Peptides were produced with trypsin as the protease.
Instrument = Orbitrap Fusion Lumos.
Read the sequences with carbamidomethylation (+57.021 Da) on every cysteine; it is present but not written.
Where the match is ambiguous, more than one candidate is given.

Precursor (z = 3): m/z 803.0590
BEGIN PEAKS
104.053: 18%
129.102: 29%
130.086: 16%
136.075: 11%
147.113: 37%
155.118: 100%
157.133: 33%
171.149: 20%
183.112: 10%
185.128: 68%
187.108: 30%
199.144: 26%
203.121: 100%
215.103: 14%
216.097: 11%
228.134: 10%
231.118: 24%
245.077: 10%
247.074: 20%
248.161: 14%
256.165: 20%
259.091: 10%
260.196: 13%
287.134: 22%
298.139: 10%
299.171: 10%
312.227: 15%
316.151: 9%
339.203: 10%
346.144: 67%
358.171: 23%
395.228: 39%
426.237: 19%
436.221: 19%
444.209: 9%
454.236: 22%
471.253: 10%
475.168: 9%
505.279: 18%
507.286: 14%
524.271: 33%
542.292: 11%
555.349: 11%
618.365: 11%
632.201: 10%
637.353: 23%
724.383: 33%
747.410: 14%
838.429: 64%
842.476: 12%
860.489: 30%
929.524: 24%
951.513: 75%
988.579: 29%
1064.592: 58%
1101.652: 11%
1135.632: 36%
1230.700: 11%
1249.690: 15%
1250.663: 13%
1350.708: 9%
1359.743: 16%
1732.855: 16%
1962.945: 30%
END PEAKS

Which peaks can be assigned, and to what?
147.113 (y1), 260.196 (y2), 505.279 (y4), 618.365 (y5), 747.410 (y6), 860.489 (y7), 988.579 (y8), 1101.652 (y9), 1230.700 (y10), 1359.743 (y11), 1732.855 (y14), 1962.945 (y16), 231.118 (b2), 346.144 (b3), 129.102 (y1-H2O), 130.086 (y1-NH3), 842.476 (y7-H2O), 203.121 (a2), 298.139 (internal DVT-H2O), 316.151 (internal DVT), 475.168 (internal TEDE), 104.053 (imm M)

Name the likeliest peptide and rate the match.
{"VMDVTEDEEEEIKLEINMLK": "99%"}

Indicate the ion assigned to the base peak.
The peak at m/z 203.121 belongs to a2, i.e. the first 2 residues (VM), charge 1+, minus CO.